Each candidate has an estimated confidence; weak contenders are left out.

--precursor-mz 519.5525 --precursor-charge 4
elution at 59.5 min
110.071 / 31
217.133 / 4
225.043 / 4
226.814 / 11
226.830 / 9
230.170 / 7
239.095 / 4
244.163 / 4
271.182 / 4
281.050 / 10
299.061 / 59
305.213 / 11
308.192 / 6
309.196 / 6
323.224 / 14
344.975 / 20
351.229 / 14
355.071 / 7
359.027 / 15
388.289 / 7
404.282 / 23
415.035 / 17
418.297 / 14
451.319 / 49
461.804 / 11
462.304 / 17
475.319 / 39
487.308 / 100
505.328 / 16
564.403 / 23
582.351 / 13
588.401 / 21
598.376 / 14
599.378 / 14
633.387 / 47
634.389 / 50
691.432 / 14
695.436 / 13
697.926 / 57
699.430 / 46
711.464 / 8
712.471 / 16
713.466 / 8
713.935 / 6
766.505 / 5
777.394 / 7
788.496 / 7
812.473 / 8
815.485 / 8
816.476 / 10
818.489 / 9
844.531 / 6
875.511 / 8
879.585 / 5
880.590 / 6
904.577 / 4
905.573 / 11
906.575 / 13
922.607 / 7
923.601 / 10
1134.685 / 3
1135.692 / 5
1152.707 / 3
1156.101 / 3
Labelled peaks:
  110.07 Imm-H
  305.21 whole tag
  351.23 y3^2
  418.30 b1
  451.32 y1
  475.32 b2
  564.40 y2
  588.40 b3
  788.50 y4
  818.49 b5
  875.51 b6
Sequence: (tmtpro)-LGLTEGHFQSHLK(tmtpro)
Certainty: confident
Chemical formula: C82[13C]14H153N21[15N]4O25; Mass error: -0.6 ppm; Matched intensity: 22%; Bond coverage: 9 of 12; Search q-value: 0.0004; From protein: ABC transporter, ATP-binding protein (Bd3566, Q6MHH8); Observed mass: 2074.181 Da; Stretches of unproven order: T4-E5, H7-Q9

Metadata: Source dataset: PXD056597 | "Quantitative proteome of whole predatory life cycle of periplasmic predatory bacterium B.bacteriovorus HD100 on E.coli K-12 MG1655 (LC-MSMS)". The sample was taken from Bdellovibrio bacteriovorus HD100. The sample: strain: HD100 and K-12 MG1655; material: cell pellet; genotype: wild type; medium: Ca/HEPES buffer. Digestion: trypsin. The mass spectrometer used for acquisition was Orbitrap Fusion Lumos.